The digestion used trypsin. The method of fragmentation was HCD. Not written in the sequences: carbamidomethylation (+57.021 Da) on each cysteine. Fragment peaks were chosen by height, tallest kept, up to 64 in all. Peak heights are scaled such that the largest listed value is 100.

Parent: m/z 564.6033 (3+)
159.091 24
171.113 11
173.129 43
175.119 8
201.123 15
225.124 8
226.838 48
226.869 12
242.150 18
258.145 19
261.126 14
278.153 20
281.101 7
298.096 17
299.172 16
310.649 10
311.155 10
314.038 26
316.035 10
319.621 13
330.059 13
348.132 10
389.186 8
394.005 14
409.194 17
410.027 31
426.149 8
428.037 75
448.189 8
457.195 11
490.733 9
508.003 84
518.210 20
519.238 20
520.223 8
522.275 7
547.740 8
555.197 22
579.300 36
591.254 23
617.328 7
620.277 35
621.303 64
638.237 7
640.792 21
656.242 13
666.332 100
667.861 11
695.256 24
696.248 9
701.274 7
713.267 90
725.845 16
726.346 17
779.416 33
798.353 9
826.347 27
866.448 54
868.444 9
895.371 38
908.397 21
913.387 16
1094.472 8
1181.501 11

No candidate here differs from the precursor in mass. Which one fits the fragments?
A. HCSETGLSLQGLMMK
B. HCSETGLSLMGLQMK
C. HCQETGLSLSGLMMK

Candidate C: HCQETGLSLSGLMMK. b and y ion matches: 5 for A, 2 for B and 14 for C.

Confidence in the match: 99%
Fragment assignments: y2 (278.15), y3 (409.19), y4 (522.28), y5 (579.30), y6 (666.33), y7 (779.42), y8 (866.45), b2 (298.10), b4 (555.20), b5 (656.24), b6 (713.27), b7 (826.35), b8 (913.39), b8^2 (457.20), y2-17 (261.13), b5-18 (638.24), b5-18^2 (319.62), b6-18 (695.26), b6-17 (696.25), b6-18^2 (348.13), b8-18 (895.37), b8-18^2 (448.19), a7 (798.35), int. GL (171.11), int. LS-28 (173.13), int. LS (201.12), int. GLS (258.15), int. SGLM (389.19)